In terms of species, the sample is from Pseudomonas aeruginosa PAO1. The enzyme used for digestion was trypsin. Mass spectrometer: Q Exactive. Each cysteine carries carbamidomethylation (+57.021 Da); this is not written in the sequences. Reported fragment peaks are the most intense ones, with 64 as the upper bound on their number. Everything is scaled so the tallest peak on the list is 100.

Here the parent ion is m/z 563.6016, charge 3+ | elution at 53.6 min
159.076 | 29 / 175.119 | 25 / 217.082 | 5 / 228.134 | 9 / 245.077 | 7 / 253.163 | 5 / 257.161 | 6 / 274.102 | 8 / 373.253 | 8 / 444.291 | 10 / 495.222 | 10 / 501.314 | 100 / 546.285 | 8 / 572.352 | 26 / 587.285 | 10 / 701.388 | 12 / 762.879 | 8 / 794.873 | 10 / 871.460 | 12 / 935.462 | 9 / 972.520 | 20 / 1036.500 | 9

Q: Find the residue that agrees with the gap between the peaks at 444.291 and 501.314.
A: The separation is 57.023, consistent with glycine (G) at residue mass 57.021.

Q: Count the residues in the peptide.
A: Length: 16 residues.

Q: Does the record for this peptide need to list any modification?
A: Yes, it bears oxidation on M9.

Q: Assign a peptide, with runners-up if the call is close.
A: TGDEIHTSM(ox)EAGAVVR (prob. 99%)

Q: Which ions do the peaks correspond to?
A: [(159.08, "b2+"), (175.12, "y1+"), (217.08, "int. DE-CO"), (228.13, "int. GAV"), (245.08, "int. DE"), (257.16, "y2-NH3+"), (274.10, "b3+"), (373.25, "y3+"), (444.29, "y4+"), (501.31, "y5+"), (572.35, "y6+"), (587.29, "y11++"), (701.39, "y7+"), (871.46, "y9-CH4SO+"), (935.46, "y9+"), (1036.50, "y10+")]